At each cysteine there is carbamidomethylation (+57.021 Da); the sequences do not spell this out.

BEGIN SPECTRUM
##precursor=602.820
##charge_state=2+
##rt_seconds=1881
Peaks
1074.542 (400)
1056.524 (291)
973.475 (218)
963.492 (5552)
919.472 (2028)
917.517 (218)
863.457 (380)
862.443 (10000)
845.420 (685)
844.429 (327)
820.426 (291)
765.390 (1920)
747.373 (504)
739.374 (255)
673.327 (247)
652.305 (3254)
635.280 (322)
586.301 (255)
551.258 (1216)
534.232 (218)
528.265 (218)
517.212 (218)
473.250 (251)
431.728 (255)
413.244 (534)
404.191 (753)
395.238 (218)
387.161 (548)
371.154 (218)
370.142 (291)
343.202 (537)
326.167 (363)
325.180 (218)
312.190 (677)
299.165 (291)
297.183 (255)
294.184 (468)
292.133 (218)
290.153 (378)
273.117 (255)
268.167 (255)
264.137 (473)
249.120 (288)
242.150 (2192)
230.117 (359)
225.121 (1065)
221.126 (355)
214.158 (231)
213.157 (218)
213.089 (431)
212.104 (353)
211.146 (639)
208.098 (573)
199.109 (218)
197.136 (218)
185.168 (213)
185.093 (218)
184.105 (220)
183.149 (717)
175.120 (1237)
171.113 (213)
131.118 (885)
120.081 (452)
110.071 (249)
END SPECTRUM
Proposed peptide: LQTPLTFNDR 99%
Modified residues: none
Calculated monoisotopic mass: 1203.6248 Da
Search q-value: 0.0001
Source protein: Transmembrane protease serine 2 (TMPRSS2, G1TMY8)
Residues: 367-376
Species: Oryctolagus cuniculus
Measured neutral mass: 1203.625 Da
Labelled peaks:
120.081,F immonium
171.113,int(TP-CO)
175.120,y1+
183.149,int(PL-CO)
199.109,int(TP)
211.146,int(PL)
214.158,a2+
225.121,b2-NH3+
242.150,b2+
273.117,y2-NH3+
294.184,int(TPL-H2O)
312.190,int(TPL)
326.167,b3-NH3+
343.202,b3+
387.161,y3-NH3+
404.191,y3+
413.244,int(TPLT)
431.728,y7++
473.250,y8-H2O++
534.232,y4-NH3+
551.258,y4+
635.280,y5-NH3+
652.305,y5+
747.373,y6-H2O+
765.390,y6+
844.429,y7-H2O+
845.420,y7-NH3+
862.443,y7+
963.492,y8+

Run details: Organism of origin: Oryctolagus cuniculus. Pooled seminal plasma was resolved by 1D SDS-PAGE into 5 slices, in-gel trypsin digested, and analysed by nano-LC (C18, 30 min gradient) on a TripleTOF 5600 in data-dependent acquisition for a spectral library. Sample conditions: strain: paternal line R; material: seminal plasma; extract: 1D SDS-PAGE gel slices, in-gel trypsin digest. The proteins underwent trypsin digestion. The instrument used was TripleTOF 5600.